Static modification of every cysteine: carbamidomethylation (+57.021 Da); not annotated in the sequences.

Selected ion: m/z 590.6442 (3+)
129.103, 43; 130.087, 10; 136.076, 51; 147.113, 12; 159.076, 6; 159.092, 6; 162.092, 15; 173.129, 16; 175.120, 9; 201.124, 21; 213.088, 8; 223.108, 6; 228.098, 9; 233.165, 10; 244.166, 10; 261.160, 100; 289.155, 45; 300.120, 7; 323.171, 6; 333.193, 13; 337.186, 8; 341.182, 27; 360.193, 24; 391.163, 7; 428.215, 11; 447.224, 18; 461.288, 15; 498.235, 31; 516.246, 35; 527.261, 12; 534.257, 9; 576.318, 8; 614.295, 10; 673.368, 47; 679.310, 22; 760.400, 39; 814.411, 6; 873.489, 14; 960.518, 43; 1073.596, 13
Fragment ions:
y1+ +K	147.113
y2+ +W	333.193
y3+ +K	461.288
y4+ +D	576.318
y5+ +P	673.368
y5++	337.186
y6+ +S	760.400
y7+ +L	873.489
y8+ +S	960.518
y9+ +L	1073.596
b2+ +[Delta:H(2)C(2)]-YV	289.155
b3+ +A	360.193
b4+ +S	447.224
b5+ +S	534.257
y1-H2O+	129.103
y1-NH3+	130.087
b5-H2O+	516.246
b6-H2O+	679.310
a1+	162.092
a2+	261.160
AS internal	159.076
LS-CO internal	173.129
LS internal	201.124
PD internal	213.088
SPD internal	300.120
PDK internal	341.182
SPDK internal	428.215
PDKW internal	527.261
imm(Y)	136.076
imm(W)	159.092
Proposed peptide: [Delta:H(2)C(2)]-YVASSYLSLSPDKWK
Probability correct: 90%
Other candidates: -
Calculated monoisotopic mass: 1768.9036 Da | Precursor mass error: +4.1 ppm | Cleavages seen: 13 of 14 | Neutral mass: 1768.911 Da

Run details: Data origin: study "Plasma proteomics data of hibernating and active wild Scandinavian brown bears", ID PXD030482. Origin (species): Ursus arctos arctos. The sample: material: blood plasma (EDTA); extract: 50K MWCO filter permeate. The enzyme used for digestion was trypsin. Measured on Q Exactive HF (HCD).